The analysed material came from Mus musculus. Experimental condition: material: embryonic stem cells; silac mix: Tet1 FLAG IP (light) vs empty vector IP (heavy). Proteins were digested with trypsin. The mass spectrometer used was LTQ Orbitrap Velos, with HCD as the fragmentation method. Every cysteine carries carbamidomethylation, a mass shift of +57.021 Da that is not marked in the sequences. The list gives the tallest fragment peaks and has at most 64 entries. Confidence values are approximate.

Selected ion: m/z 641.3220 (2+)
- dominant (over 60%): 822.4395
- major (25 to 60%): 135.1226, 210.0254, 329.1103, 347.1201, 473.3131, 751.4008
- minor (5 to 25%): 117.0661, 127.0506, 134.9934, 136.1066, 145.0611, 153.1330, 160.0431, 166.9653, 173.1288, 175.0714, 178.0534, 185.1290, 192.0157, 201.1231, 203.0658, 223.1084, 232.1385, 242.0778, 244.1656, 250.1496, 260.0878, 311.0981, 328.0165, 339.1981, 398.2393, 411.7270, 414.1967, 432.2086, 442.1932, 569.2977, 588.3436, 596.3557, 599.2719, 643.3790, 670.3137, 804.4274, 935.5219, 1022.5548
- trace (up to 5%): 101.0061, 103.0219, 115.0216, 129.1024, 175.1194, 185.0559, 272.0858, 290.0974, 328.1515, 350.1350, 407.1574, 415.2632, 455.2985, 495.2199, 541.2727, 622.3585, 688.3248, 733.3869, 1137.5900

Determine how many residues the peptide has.
12 residues in total.

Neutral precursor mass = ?
Subtract 1.00728 from the m/z and multiply the result by 2: 1280.629 Da.

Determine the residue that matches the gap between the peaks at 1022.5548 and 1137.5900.
Gap of 115.0352 observed, consistent with residue mass 115.0269 for aspartate (D).

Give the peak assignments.
117.07 -> a(2), 127.05 -> b(2)-H2O, 135.12 -> y(1)-H2O, 136.11 -> y(1)-NH3, 145.06 -> b(2), 153.13 -> y(1), 173.13 -> int SI-CO, 175.07 -> int SD-CO, 185.06 -> int SD-H2O, 185.13 -> int IA, 201.12 -> int SI, 203.07 -> int SD, 242.08 -> b(3)-H2O, 250.15 -> int DK(+6), 260.09 -> b(3), 272.09 -> int SDS-H2O, 290.10 -> int SDS, 329.11 -> b(4)-H2O, 339.20 -> y(3), 347.12 -> b(4), 350.14 -> int AYD, 411.73 -> y(7)²⁺, 442.19 -> b(5)-H2O, 455.30 -> y(4)-H2O, 473.31 -> y(4), 569.30 -> y(10)²⁺, 588.34 -> y(5), 733.39 -> y(6)-H2O, 751.40 -> y(6), 804.43 -> y(7)-H2O, 822.44 -> y(7), 935.52 -> y(8), 1022.55 -> y(9), 1137.59 -> y(10)

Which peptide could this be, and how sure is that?
GSDSIAYDK(+6)GEK(+6) - secure, 99%